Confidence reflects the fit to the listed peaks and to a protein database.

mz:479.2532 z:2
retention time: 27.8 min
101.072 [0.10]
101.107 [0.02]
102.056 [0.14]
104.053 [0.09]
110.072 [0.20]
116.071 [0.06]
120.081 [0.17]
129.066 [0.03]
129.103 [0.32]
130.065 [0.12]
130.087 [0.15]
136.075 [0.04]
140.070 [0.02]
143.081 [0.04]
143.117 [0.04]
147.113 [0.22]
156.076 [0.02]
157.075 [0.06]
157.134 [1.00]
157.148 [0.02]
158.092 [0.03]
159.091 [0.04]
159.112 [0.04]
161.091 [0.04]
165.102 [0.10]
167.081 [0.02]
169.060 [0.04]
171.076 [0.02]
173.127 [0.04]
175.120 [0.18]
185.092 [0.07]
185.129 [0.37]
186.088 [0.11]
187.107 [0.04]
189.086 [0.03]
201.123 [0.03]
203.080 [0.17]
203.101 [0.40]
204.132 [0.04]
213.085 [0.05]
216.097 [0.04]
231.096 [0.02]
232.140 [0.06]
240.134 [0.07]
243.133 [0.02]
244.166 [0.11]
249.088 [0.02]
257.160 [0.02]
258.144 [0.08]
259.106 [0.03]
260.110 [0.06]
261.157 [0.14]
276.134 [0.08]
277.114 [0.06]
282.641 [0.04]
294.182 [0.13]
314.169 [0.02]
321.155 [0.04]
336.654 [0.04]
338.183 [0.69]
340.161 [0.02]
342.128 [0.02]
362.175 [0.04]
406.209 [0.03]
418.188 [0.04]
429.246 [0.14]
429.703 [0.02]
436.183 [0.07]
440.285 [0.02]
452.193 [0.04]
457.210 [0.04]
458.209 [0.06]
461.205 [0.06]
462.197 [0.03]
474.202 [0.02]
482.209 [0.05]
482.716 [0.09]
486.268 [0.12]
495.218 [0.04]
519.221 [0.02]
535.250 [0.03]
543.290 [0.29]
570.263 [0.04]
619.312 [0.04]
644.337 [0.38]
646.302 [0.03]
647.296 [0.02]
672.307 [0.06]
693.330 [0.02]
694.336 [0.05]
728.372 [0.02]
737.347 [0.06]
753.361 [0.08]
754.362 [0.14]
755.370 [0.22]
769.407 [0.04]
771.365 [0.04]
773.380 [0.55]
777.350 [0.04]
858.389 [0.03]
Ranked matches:
#1 AIETGGPAGGK (99%)
Modifications: none; Formula: C40H68N12O15; Intensity explained: 45%; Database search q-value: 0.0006; Taxon: Gallus gallus; Measured neutral mass: 956.492 Da; Residues whose order the peaks leave open: A1-I2, P7-A8
Matched peaks:
  147.113 y1
  204.132 y2
  261.157 y3
  429.246 y5
  486.268 y6
  543.290 y7
  644.337 y8
  773.380 y9
  185.129 b2
  314.169 b3
  129.103 y1-H2O
  130.087 y1-NH3
  187.107 y2-NH3
  755.370 y9-H2O
  157.134 a2
  186.088 internal AGG
  216.097 internal TGG
  101.107 Imm-K
  102.056 Imm-E

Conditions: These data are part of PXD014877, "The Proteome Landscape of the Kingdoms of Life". Recorded for this sample: organism: Gallus gallus; fraction: high-pH fraction 7. Peptides were produced with trypsin as the protease. The instrument in this experiment was Q Exactive; ions were fragmented by HCD.